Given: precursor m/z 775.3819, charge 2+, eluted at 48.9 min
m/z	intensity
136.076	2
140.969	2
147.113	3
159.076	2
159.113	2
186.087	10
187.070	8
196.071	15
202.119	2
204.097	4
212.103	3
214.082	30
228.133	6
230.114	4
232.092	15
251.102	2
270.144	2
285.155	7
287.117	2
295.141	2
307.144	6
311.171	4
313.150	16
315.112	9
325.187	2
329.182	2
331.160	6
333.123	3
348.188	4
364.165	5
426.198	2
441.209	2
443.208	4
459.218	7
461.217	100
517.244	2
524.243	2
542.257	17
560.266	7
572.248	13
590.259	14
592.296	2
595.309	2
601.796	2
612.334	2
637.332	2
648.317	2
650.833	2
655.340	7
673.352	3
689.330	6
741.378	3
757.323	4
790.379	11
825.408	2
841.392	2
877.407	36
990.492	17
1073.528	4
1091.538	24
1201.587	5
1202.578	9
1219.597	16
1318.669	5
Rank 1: (+57.02)-SSVQTLSTVEPGC(+57.02)K
Confidence: 0.70
Competing matches: anything else - 0.30
Fragment ions:
147.113 y1
307.144 y2
364.165 y3
461.217 y4
590.259 y5
689.330 y6
790.379 y7
877.407 y8
990.492 y9
1091.538 y10
1219.597 y11
1318.669 y12
232.092 b2
331.160 b3
459.218 b4
560.266 b5
673.352 b6
443.208 y4-H2O
572.248 y5-H2O
1073.528 y10-H2O
1201.587 y11-H2O
1202.578 y11-NH3
650.833 y12-H2O++
214.082 b2-H2O
313.150 b3-H2O
441.209 b4-H2O
542.257 b5-H2O
655.340 b6-H2O
204.097 a2
202.119 internal-QT-CO
212.103 internal-QT-H2O
228.133 internal-VQ
230.114 internal-QT
311.171 internal-VQT-H2O
315.112 internal-PGC(+57.02)
329.182 internal-VQT

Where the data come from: Species sampled: Trichoplusia ni. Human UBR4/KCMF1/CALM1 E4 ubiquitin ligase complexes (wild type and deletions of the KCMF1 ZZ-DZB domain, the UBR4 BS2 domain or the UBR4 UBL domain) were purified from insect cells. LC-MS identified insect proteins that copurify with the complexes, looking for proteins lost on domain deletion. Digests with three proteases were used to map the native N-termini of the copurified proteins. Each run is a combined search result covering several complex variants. Experimental condition: strain: High Five cells; material: purified recombinant human UBR4/KCMF1/CALM1 complex with copurified insect proteins; extract: HisTrap affinity and size-exclusion purification. The protease used was trypsin. Instrument: Orbitrap Exploris 480; fragmentation: HCD.